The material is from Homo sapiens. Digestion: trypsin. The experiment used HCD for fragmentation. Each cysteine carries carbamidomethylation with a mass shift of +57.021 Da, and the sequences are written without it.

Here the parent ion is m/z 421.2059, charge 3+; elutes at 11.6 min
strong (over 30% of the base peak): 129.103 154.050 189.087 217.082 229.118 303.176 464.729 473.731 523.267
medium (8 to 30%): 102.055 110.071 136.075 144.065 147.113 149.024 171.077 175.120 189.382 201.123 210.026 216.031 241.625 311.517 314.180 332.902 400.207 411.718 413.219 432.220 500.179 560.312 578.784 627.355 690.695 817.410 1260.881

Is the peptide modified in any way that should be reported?
Nope.

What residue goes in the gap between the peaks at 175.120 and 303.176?
The interval measures 128.056 and matches glutamine (Q), residue mass 128.059.

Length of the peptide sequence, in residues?
Number of residues: 10.

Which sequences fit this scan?
SEVEEQKEQR
Assignment confidence: very high, 99%

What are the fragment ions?
- 175.12: y1
- 303.18: y2
- 432.22: y3
- 560.31: y4
- 817.41: y6
- 473.73: y7++
- 523.27: y8++
- 217.08: b2
- 400.21: y6-H2O++
- 464.73: y7-H2O++
- 578.78: y9-H2O++
- 189.09: a2
- 201.12: internal EV-CO
- 229.12: internal EV
- 102.06: immonium E

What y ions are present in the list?
y1, y2, y3, y4, y6, y7 and y8.

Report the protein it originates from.
Colorectal mutant cancer protein (MCC, P23508), residues 669 to 678.

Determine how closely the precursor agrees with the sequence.
The calculated value is m/z 421.2055, and the resulting error is +1.0 ppm.

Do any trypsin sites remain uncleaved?
It contains 1, located after K7.